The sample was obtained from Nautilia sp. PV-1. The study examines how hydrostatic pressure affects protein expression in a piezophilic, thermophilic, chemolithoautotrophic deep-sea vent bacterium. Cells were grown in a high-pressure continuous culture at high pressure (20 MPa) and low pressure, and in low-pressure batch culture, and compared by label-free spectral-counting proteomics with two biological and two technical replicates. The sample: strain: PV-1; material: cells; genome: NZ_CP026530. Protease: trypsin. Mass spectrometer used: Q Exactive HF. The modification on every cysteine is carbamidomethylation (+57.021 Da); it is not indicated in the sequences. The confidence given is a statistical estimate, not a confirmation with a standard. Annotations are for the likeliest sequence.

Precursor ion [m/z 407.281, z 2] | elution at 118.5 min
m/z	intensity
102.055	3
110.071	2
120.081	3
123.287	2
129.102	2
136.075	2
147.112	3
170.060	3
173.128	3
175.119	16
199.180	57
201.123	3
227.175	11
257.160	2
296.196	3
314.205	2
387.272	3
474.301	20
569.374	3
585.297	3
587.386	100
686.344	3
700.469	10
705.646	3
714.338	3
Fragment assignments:
| m/z | ion |
|---|---|
| 175.12 | y1+ |
| 387.27 | y3+ |
| 474.30 | y4+ |
| 587.39 | y5+ |
| 700.47 | y6+ |
| 227.18 | b2+ |
| 257.16 | y2-NH3+ |
| 569.37 | y5-H2O+ |
| 199.18 | a2+ |
| 173.13 | int. LS-CO |
| 201.12 | int. LS |
| 296.20 | int. ILS-H2O |
| 314.21 | int. ILS |
Top candidate: LILSLVR
Certainty: weak
Lower-ranked matches: IILSLVR (weak)
The sequence fits with Ile and with Leu.